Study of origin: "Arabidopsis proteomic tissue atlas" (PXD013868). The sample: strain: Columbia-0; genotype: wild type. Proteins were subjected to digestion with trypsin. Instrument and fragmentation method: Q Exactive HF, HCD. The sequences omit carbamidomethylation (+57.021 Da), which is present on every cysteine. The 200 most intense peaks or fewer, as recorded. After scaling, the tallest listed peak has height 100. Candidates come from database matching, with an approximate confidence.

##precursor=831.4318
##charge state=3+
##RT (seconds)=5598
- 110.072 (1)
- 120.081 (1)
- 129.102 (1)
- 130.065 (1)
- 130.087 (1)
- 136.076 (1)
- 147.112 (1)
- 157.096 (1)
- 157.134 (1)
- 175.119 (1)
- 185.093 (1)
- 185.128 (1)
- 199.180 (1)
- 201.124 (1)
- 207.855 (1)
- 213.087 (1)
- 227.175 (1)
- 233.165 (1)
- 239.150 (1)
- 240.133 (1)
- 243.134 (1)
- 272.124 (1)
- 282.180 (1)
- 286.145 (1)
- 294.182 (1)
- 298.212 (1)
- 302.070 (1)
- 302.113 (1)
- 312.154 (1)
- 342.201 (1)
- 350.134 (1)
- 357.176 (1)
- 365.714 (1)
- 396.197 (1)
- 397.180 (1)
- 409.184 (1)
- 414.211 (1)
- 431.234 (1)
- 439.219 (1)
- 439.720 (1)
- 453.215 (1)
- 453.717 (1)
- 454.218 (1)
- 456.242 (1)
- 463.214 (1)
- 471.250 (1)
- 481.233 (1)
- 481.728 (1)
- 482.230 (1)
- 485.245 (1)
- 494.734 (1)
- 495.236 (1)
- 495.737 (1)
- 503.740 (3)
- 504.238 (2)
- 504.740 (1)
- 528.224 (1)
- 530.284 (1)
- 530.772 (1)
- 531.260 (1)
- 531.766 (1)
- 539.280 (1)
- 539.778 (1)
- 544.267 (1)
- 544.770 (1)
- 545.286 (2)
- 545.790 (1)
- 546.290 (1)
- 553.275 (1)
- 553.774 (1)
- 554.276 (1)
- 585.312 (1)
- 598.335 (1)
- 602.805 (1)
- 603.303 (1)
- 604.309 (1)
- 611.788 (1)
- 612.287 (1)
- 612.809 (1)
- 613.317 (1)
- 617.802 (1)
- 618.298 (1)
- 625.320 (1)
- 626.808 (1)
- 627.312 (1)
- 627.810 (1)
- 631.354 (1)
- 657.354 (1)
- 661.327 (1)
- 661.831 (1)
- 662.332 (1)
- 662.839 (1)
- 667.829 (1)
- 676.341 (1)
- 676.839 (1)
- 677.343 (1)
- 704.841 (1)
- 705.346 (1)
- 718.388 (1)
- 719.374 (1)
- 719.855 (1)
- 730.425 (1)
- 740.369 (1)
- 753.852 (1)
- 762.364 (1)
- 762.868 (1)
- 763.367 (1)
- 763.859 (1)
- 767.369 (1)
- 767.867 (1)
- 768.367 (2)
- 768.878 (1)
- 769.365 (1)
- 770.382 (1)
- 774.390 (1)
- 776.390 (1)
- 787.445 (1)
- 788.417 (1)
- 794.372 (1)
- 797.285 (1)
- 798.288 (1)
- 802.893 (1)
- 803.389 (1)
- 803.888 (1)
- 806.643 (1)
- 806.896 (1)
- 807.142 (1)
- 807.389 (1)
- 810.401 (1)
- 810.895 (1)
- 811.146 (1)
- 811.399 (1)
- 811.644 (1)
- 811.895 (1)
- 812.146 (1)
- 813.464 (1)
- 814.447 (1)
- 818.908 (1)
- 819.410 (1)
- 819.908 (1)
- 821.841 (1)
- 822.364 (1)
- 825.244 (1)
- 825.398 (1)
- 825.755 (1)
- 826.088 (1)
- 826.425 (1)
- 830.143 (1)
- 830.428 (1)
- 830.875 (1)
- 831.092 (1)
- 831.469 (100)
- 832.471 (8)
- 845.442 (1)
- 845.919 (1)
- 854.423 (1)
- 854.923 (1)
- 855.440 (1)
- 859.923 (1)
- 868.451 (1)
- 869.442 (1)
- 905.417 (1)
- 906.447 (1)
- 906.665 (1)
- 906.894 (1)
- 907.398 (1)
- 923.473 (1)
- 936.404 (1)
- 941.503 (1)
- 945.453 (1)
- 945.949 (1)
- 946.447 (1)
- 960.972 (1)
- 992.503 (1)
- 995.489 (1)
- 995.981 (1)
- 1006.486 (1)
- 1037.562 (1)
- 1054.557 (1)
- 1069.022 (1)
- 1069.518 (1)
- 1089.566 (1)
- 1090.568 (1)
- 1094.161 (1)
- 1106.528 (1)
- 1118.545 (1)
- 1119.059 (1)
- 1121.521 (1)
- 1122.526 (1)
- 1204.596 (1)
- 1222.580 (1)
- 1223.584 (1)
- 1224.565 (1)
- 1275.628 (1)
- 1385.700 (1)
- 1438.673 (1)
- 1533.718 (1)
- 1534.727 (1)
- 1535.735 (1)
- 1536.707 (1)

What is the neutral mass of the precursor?
Mass (neutral) 2491.274 Da, computed as (m/z − 1.00728) × 3.

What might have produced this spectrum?
  QKEEELALLYADPFDVEAQRK, probability 0.90

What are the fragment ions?
545.29 = y9++, 768.37 = y13-NH3++ isotope, 767.87 = y13-NH3++, 120.08 = b2-H2O++, 825.76 = precursor-NH3+++, 1089.57 = y9+, 298.21 = internal LAL, 129.10 = y1-H2O+, 136.08 = imm Y, 631.35 = y5+, 826.09 = precursor-NH3+++ isotope, 545.79 = y9++ isotope, 845.44 = y7+, 147.11 = y1+, 1118.55 = y19++, 1090.57 = y9+ isotope, 1275.63 = y11+, 810.40 = b7-H2O+, 185.09 = b3-NH3++, 240.13 = b2-NH3+, 130.09 = y1-NH3+, 485.25 = internal EAQR, 868.45 = y15++, 776.39 = y13++, 1204.60 = y10+, 463.21 = internal LYAD, 730.43 = y6+, 350.13 = internal YAD, 602.81 = y10++, 719.86 = y12++, 923.47 = b8-H2O+, 239.15 = b2-H2O+, 365.71 = y6++, 992.50 = y8+, 826.43 = precursor-NH3+++ 2nd isotope, 546.29 = y9++ 2nd isotope, 1385.70 = b12-H2O+, 471.25 = b8++

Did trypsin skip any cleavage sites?
2 (after K2 and R20).

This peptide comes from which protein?
Protein DNA-DAMAGE INDUCIBLE 1 (DDI1, Q1EBV4), residues 151 to 171 (other genes whose proteins hold it: 1).

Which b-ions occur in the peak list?
b8.

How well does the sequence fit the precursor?
Theoretical m/z = 831.4271, thus error = +5.7 ppm.